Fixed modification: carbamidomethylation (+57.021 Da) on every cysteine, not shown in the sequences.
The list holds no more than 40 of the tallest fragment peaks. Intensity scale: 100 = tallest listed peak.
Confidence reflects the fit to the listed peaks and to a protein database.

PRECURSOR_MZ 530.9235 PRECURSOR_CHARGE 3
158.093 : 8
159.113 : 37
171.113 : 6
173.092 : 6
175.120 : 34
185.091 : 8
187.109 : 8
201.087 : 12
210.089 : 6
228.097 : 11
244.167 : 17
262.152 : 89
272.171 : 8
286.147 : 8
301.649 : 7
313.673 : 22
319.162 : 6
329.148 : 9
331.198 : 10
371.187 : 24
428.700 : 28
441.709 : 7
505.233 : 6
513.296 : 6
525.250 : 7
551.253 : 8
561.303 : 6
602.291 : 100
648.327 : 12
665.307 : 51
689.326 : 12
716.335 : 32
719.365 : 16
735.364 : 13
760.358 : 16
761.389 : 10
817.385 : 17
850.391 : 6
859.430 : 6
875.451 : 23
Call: RRPTDDDSSALDSR - 99%
PTMs: none
Theoretical neutral mass: 1589.7394 Da
Error: +5.8 ppm
Share of listed intensity explained: 43%
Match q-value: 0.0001
Observed mass: 1589.749 Da
Order taken from the database: R1-D5, L11-D12
Explained peaks: 175.120 = y1 | 262.152 = y2 | 561.303 = y5 | 648.327 = y6 | 735.364 = y7 | 850.391 = y8 | 313.673 = b5++ | 371.187 = b6++ | 428.700 = b7++ | 551.253 = b10++ | 665.307 = b12++ | 158.093 = y1-NH3 | 525.250 = p-NH3+++

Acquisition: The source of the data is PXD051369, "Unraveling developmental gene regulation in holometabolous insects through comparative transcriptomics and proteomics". The biological material was derived from Bombyx mori. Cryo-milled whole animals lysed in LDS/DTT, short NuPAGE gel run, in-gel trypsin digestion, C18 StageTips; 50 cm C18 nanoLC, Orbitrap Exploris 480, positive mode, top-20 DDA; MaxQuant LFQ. Experimental condition: material: whole animal; time: pupa, day 3 post-pupation; stage: pupa. Protease for the digest: trypsin. Setup: Orbitrap Exploris 480, HCD.